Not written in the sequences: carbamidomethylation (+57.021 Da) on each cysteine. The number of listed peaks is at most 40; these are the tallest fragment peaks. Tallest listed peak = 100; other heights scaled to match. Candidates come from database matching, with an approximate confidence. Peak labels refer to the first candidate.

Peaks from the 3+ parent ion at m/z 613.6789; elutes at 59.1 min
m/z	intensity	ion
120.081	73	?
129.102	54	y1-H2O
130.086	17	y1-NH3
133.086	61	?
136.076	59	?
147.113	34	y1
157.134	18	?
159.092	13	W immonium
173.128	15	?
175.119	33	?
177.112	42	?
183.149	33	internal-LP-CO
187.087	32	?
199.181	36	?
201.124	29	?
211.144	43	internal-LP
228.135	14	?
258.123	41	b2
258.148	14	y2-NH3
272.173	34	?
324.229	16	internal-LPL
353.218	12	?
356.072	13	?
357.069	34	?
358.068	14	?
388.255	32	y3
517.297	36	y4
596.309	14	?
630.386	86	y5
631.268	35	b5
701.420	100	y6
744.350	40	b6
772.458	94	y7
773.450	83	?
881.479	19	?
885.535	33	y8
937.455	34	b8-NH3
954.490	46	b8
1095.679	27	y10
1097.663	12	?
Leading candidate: AWMNQLPLLAAIEIQK - 0.99
Molecular formula: C85H139N21O22S; Monoisotopic mass: 1838.0124 Da; Error: +1.3 ppm; Matched intensity: 56%; Cleavages seen: 10 of 15; Protein match: Biotinidase (BTD, P43251); Protein positions: 271-286; Taxon: Homo sapiens; Precursor neutral mass: 1838.015 Da; Residues the ladder does not order: A1-W2, M3-Q5, P7-L8, I14-Q15

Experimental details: In terms of species, the sample is from Homo sapiens. The technique used to fragment the peptides was HCD.